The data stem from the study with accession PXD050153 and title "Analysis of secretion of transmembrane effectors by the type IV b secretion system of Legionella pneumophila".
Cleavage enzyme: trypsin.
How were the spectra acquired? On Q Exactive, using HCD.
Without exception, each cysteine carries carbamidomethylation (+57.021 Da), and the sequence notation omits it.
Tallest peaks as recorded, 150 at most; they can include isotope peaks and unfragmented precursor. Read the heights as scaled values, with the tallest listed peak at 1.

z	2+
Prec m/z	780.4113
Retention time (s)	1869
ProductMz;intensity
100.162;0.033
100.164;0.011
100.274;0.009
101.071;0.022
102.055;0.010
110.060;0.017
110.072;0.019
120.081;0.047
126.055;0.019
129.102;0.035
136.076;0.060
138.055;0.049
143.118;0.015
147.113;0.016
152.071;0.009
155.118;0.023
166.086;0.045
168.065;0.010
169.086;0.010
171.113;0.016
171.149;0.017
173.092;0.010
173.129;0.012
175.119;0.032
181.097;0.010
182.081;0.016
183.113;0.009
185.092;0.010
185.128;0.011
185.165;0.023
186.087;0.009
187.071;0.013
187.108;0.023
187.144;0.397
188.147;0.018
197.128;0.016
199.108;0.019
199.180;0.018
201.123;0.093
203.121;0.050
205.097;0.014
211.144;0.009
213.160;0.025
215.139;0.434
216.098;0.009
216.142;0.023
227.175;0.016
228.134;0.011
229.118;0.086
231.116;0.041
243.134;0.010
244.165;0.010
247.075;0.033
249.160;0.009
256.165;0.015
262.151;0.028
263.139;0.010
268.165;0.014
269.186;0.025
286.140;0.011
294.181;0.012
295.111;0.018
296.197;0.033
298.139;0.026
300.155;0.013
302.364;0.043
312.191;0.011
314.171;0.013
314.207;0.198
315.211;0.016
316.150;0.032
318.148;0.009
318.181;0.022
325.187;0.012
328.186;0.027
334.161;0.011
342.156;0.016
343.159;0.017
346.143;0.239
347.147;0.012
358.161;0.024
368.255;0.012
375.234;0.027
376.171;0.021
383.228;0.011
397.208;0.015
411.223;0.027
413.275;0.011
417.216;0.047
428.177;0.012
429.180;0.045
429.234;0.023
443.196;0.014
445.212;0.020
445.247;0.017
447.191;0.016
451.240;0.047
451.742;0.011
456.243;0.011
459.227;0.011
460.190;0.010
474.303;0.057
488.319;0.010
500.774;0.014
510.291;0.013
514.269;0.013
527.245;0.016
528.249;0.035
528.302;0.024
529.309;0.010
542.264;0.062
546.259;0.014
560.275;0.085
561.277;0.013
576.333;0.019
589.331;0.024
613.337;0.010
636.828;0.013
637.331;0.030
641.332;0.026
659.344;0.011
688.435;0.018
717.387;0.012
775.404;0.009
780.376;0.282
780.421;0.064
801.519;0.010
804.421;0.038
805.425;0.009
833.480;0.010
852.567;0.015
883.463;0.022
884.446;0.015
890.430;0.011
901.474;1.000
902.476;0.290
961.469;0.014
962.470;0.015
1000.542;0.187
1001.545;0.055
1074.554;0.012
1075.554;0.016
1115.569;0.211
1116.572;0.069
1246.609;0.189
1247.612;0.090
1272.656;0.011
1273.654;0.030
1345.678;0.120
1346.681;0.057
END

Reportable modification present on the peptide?
No modification to report.

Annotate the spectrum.
175.119: y1 +R, 262.151: y2 +S, 375.234: y3 +I, 474.303: y4 +V, 589.331: y5 +D, 717.387: y6 +Q, 804.421: y7 +S, 901.474: y8 +P, 451.240: y8 2+, 1000.542: y9 +V, 500.774: y9 2+, 1115.569: y10 +D, 1246.609: y11 +M, 1345.678: y12 +V, 215.139: b2 +TI, 314.207: b3 +V, 445.247: b4 +M, 560.275: b5 +D, 659.344: b6 +V, 883.463: y8-H2O, 884.446: y8-NH3, 197.128: b2-H2O, 296.197: b3-H2O, 542.264: b5-H2O, 641.332: b6-H2O, 187.144: a2, 173.129: IS-CO internal, 183.113: IS-H2O internal, 185.092: PS internal, 185.165: IV-CO internal, 201.123: IS internal, 203.121: VM-CO internal, 213.160: IV internal, 216.098: SQ internal, 231.116: VM internal, 247.075: MD internal, 328.186: DVI internal, 343.159: QDV internal, 346.143: VMD internal, 428.177: PSQD internal, 443.196: MDVP internal, 445.212: VMDV internal, 456.243: QDVI internal, 459.227: IVMD internal, 527.245: PSQDV internal, 101.071: Imm-Q, 188.147: a2 M+1, 216.142: b2 M+1, 315.211: b3 M+1, 347.147: VMD internal M+1, 451.742: y8 2+ M+1, 561.277: b5 M+1, 805.425: y7 M+1, 902.476: y8 M+1, 1001.545: y9 M+1, 1116.572: y10 M+1, 1247.612: y11 M+1, 1346.681: y12 M+1

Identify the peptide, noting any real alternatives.
1) TIVMDVPSQDVISR: very strong, 99%

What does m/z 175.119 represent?
At m/z 175.119: y1, corresponding to the last residue (R), charge 1+.